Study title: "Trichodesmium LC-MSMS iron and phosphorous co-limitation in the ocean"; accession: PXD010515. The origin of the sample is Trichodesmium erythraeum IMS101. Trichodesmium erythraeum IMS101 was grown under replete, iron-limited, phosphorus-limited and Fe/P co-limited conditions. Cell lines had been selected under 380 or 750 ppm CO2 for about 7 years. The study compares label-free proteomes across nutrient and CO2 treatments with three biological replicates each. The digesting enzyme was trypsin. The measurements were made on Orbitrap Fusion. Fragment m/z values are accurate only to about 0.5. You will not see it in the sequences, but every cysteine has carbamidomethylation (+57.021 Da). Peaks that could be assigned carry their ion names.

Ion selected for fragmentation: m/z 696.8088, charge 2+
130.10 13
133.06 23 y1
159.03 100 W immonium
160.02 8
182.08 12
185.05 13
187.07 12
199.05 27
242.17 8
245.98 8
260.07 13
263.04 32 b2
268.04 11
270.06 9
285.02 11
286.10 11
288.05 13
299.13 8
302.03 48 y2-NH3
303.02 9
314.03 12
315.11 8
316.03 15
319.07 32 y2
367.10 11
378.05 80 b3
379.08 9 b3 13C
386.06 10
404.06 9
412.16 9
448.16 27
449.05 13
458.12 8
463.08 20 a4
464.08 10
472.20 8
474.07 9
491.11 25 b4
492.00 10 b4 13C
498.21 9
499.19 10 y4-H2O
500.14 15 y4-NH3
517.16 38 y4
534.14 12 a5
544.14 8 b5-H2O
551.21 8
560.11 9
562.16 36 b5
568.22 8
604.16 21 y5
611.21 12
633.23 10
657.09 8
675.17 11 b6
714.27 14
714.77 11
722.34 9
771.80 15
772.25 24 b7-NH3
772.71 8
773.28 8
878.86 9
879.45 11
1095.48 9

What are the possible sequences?
DM(+15.99)DLALNSPTWN
Probability correct: 99%
Could also be: none close